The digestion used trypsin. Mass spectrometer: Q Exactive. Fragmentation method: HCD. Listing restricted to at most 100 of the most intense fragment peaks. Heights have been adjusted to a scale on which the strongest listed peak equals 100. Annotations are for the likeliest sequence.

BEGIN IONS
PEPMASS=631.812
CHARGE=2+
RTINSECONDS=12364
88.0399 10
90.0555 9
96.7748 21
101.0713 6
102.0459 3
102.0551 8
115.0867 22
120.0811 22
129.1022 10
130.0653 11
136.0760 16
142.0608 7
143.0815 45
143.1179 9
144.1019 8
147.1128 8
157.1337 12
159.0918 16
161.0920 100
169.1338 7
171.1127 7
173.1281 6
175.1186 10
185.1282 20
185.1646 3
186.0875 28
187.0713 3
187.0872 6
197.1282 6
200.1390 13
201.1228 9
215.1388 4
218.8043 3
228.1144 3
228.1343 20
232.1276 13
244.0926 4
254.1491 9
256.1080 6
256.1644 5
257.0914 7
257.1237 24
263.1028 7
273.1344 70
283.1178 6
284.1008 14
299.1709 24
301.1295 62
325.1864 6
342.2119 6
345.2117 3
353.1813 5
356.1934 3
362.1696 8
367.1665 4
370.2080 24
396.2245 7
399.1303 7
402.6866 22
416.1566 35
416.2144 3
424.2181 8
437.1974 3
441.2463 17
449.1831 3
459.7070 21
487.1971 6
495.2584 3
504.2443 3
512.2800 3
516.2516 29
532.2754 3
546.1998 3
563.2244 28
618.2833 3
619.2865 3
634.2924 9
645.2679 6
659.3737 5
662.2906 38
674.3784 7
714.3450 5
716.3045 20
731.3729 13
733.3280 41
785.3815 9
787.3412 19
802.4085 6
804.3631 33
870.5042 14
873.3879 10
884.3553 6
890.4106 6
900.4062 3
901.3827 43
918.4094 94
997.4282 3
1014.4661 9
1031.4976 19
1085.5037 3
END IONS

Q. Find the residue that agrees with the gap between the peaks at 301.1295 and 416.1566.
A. Gap of 115.0271 observed, consistent with residue mass 115.0269 for aspartate (D).

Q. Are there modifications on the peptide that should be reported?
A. No, nothing to report.

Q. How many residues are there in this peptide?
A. 12 residues long.

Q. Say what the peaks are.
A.
m/z 161.0920: y2
m/z 918.4094: b8
m/z 273.1344: a2
m/z 301.1295: b2
m/z 143.0815: y2-H2O
m/z 901.3827: b8-NH3
m/z 733.3280: b6
m/z 662.2906: b5
m/z 416.1566: b3
m/z 804.3631: b7
m/z 563.2244: b4
m/z 186.0875: internal AN
m/z 257.1237: internal AAN
m/z 299.1709: internal ANL
m/z 370.2080: internal AANL
m/z 120.0811: imm. F
m/z 716.3045: b6-NH3
m/z 185.1282: internal LA
m/z 228.1343: internal NL
m/z 1031.4976: b9
m/z 787.3412: b7-NH3
m/z 159.0918: imm. W
m/z 284.1008: b2-NH3
m/z 200.1390: internal NL-CO
m/z 232.1276: y3
m/z 157.1337: internal LA-CO
m/z 88.0399: imm. D
m/z 90.0555: y1
m/z 1014.4661: b9-NH3
m/z 634.2924: a5
m/z 143.1179: internal VA-CO
m/z 362.1696: internal DFV
m/z 263.1028: internal DF
m/z 399.1303: b3-NH3
m/z 171.1127: internal VA
m/z 645.2679: b5-NH3
m/z 283.1178: b2-H2O
m/z 890.4106: a8
m/z 187.0872: internal AN isotope
m/z 256.1644: internal LAA
m/z 356.1934: internal VAAN
m/z 449.1831: internal WDF
m/z 345.2117: y4
m/z 1085.5037: b10-NH3
m/z 546.1998: b4-NH3
m/z 900.4062: b8-H2O

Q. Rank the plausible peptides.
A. NWDFVAANLAAA
Probability correct: 99%

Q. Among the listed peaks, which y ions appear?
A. y1, y2, y3 and y4.

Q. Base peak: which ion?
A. The ion at m/z 161.0920 is y2, corresponding to the last 2 residues (AA), charge 1+.